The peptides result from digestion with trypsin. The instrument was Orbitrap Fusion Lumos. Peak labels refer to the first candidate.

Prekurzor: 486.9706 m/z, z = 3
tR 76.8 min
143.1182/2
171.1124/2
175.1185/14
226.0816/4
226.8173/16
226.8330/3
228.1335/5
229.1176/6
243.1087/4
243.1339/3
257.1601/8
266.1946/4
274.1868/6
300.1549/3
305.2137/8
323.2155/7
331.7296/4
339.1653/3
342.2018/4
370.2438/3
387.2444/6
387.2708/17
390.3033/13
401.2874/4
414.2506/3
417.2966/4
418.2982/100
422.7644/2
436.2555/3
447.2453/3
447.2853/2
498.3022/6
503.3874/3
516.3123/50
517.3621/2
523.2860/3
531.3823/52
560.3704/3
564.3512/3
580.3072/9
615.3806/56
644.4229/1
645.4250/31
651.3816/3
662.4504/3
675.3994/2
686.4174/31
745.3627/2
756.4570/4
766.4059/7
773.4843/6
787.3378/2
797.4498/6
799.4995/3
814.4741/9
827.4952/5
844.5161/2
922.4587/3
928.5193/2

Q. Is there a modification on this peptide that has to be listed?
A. Yes; a TMTpro tag on the N-terminus.

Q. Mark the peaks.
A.
418.2982  b1+
615.3806  y5+
531.3823  b2+
516.3123  y4+
645.4250  b3+
686.4174  y6+
387.2708  y3+
175.1185  y1+
390.3033  a1+
814.4741  y7+
305.2137  intact tag
257.1601  y2-NH3+
498.3022  y4-H2O+
229.1176  internal VE
773.4843  b4+
274.1868  y2+
797.4498  y7-NH3+
228.1335  internal IN
827.4952  b5-NH3+
243.1087  internal NQ
342.2018  internal VEI
756.4570  b4-NH3+
370.2438  y3-NH3+
300.1549  internal AVE
243.1339  internal EI
503.3874  a2+
143.1182  internal AV-CO
844.5161  b5+
171.1124  internal AV
928.5193  y8+

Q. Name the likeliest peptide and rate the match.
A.
1) (tmtpro)-LINQAVEIVR [0.99]
Probably co-isolated: (tmtpro)-MSGIDSYLLR (3+, m/z 486.94): y3+ 401.2874, b2+ 523.2860, y4+ 564.3512, b3+ 580.3072, y5+ 651.3816, y6+ 766.4059